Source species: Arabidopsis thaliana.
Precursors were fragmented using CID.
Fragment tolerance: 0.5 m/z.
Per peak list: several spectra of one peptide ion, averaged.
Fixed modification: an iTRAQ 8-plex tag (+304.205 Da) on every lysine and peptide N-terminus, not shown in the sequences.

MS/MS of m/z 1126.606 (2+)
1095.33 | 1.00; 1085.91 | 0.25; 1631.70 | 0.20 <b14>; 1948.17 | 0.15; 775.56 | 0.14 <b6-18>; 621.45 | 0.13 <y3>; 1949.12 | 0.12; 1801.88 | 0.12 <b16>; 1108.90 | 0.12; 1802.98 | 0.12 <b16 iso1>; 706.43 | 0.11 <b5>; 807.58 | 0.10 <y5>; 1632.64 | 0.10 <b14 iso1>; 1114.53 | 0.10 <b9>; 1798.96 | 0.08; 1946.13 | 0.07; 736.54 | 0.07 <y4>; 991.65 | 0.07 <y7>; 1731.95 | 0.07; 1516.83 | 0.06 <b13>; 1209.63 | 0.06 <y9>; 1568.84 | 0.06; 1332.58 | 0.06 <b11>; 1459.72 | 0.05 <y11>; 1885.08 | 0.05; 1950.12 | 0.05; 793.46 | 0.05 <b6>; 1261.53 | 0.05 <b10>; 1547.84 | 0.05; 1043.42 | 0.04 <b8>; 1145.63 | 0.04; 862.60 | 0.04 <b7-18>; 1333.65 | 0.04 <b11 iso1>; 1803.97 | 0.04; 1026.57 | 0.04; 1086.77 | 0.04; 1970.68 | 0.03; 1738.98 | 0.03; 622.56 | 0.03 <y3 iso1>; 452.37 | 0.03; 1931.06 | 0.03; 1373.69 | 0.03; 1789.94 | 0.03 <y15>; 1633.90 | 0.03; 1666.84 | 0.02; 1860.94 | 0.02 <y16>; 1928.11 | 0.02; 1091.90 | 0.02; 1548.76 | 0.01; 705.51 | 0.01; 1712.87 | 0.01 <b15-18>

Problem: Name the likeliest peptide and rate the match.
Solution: SATAASSYAM(ox)ALADVAK (near certain, 99%)

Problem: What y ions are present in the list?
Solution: y3, y4, y5, y7, y9, y11, y15 and y16.